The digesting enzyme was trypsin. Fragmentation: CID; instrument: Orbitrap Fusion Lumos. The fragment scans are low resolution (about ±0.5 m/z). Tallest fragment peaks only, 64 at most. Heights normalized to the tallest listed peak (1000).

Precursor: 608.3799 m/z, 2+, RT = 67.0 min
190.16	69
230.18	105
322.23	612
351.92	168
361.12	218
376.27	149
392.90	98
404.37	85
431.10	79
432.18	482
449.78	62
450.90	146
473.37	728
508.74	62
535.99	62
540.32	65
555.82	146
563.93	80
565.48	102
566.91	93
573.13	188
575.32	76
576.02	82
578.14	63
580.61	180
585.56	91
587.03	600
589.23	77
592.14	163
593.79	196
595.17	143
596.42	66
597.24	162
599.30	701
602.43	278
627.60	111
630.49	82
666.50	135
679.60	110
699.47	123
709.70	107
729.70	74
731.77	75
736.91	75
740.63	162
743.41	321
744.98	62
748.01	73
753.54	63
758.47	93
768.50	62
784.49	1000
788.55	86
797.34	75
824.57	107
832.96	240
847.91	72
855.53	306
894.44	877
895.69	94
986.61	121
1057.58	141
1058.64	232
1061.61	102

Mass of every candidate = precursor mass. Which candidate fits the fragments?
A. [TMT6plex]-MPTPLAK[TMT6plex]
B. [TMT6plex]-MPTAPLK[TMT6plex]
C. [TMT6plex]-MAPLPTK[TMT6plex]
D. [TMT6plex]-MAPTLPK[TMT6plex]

D: [TMT6plex]-MAPTLPK[TMT6plex].

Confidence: high
Fragment annotation: y1 376.27, y2 473.37, y5 784.49, y5^2 392.90, y6 855.53, b1 361.12, b2 432.18, b5 743.41, a2 404.37, precursor-H2O^2 599.30